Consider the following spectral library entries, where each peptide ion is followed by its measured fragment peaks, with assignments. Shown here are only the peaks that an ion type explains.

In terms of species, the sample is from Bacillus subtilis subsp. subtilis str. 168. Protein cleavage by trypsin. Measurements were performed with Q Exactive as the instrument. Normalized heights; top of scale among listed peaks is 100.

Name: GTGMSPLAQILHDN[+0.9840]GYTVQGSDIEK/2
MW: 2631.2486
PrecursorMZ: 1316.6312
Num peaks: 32
129.102 30 y1-H2O
147.113 32 y1
198.088 17 b3-H2O
201.122 9 internal TV
258.145 41 y2-H2O
276.156 42 y2
347.138 10 b4
389.239 45 y3
410.240 23 internal PLAQ
416.161 11 b5-H2O
504.266 26 y4
523.324 18 internal PLAQI
591.293 19 y5
648.318 81 y6
715.343 12 b8
759.349 19 y7-NH3
776.374 29 y7
843.403 12 b9
875.436 22 y8
939.476 13 b10-NH3
956.490 13 b10
976.493 29 y9
1196.584 100 y11
1206.622 24 b12
1311.600 77 y12
1321.655 29 b13
1426.624 21 y13
1436.663 78 b14
1563.683 60 y14
1676.776 31 y15
1789.846 18 y16
2632.247 98 parent
Conf.: 99%

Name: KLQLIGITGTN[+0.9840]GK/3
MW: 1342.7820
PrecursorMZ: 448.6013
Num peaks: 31
129.103 77 y1-H2O
130.086 9 y1-NH3
131.082 17 internal TG-CO
143.118 53 internal IG-CO
147.113 23 y1
159.077 20 internal TG
171.113 6 internal IG
186.125 16 y2-H2O
204.135 100 y2
214.154 6 internal LQ-CO
242.149 38 internal LQ
242.185 10 b2
272.161 9 internal GIT
280.636 17 y6-H2O^2
301.151 13 y3-H2O
319.162 58 y3
355.233 18 internal LQL
370.244 20 b3
375.154 6 internal TGTN[+0.9840]
402.195 14 y4-H2O
420.212 24 y4
459.221 16 y5-H2O
477.231 77 y5
483.328 51 b4
560.270 15 y6-H2O
578.279 80 y6
596.416 7 b5
625.436 12 a6
653.436 77 b6
748.381 13 y8
766.528 7 b7
Conf.: 99%

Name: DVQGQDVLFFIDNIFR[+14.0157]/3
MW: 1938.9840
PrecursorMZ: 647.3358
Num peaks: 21
101.071 5 immonium Q
120.081 100 immonium F
172.107 4 y1-NH3
187.108 29 a2
189.134 2 y1
215.102 7 b2
228.134 3 internal VQ
230.076 5 internal DN
314.143 2 internal QGQ
319.176 5 y2-NH3
336.201 5 y2
343.160 5 b3
400.179 4 b4
429.173 2 internal QGQD
449.284 3 y3
563.328 12 y4
678.360 18 y5
791.441 19 y6
938.508 21 y7
1085.569 13 y8
1198.648 2 y9
Conf.: 90%